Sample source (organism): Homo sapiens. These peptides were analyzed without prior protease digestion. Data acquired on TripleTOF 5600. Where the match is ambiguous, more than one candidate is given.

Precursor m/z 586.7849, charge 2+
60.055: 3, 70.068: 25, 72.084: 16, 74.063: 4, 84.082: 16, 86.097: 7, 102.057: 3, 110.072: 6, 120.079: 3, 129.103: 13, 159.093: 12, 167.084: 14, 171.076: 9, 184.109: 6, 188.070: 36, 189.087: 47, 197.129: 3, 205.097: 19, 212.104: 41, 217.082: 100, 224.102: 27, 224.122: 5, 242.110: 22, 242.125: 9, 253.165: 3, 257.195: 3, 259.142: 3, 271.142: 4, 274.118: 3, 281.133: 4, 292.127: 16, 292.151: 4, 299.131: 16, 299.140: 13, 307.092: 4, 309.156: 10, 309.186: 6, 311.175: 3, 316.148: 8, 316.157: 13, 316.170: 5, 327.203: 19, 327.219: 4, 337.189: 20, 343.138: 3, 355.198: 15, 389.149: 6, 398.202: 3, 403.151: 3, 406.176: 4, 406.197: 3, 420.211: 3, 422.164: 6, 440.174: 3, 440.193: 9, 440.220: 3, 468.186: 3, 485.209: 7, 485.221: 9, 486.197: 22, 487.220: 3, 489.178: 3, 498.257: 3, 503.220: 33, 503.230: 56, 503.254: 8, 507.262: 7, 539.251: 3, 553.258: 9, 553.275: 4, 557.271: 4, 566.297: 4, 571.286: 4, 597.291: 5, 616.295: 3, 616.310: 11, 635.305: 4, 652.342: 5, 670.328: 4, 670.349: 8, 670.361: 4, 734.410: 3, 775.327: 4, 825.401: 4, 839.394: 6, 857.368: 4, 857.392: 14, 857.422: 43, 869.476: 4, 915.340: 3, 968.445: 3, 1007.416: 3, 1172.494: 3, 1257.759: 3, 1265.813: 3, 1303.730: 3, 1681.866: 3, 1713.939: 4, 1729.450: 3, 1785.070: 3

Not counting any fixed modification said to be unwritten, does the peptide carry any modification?
No reportable modification.

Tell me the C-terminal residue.
Residue: tryptophan (W).

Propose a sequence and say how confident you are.
SEVPGSIPNSW (99%)

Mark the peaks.
imm(P) = 70.068, imm(L/I) = 86.097, imm(W) = 159.093, a2+ = 189.087, y1+ = 205.097, b2+ = 217.082, y2-H2O+ = 274.118, y2+ = 292.127, b3+ = 316.148, PGSI internal = 355.198, y3-NH3+ = 389.149, y3+ = 406.176, y4-H2O+ = 485.209, y4-NH3+ = 486.197, y4+ = 503.220, b6-H2O+ = 539.251, PGSIPN internal = 566.297, y5+ = 616.310, b7-H2O+ = 652.342, b7+ = 670.349, y8-H2O+ = 839.394, y8+ = 857.422

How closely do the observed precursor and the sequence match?
Against the calculated m/z of 586.7828, the error is +3.7 ppm.

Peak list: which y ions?
y1, y2, y3, y4, y5 and y8.

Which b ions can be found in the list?
b2, b3 and b7.